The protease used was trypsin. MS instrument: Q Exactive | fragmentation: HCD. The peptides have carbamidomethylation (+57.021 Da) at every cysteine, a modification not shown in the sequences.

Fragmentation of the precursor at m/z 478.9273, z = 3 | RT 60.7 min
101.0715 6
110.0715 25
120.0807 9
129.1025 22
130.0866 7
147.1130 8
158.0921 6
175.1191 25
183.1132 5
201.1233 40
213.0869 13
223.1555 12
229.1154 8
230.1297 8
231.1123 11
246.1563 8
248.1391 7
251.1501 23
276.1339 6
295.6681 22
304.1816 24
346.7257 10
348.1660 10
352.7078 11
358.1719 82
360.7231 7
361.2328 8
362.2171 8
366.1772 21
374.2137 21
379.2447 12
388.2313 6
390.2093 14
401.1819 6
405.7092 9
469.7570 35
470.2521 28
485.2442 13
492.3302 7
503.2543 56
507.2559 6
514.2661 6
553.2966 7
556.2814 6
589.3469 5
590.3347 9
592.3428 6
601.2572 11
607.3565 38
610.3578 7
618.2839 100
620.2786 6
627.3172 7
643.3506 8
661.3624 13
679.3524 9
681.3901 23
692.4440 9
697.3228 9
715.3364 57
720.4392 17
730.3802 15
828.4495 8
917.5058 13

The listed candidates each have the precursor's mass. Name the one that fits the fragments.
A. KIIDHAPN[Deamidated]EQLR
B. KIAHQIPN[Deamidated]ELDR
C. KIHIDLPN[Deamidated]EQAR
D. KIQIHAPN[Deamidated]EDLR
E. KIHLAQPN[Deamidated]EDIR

Result: C, KIHIDLPN[Deamidated]EQAR.

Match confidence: almost certain, 99%
Peak labels: Q immonium (101.0715), H immonium (110.0715), y1-NH3 (158.0921), y1 (175.1191), int. PN[Deamidated] (213.0869), int. IH-CO (223.1555), y2 (246.1563), int. IH (251.1501), b5-NH3^2+ (295.6681), b5^2+ (304.1816), y6^2+ (358.1719), b6^2+ (360.7231), b3-H2O (361.2328), b3-NH3 (362.2171), int. HID (366.1772), y3 (374.2137), b3 (379.2447), y7-H2O^2+ (405.7092), y4-H2O (485.2442), b4 (492.3302), y4 (503.2543), b5-H2O (589.3469), b5-NH3 (590.3347), y5-NH3 (601.2572), b5 (607.3565), y5 (618.2839), a6 (692.4440), y6-H2O (697.3228), y6 (715.3364), b6 (720.4392)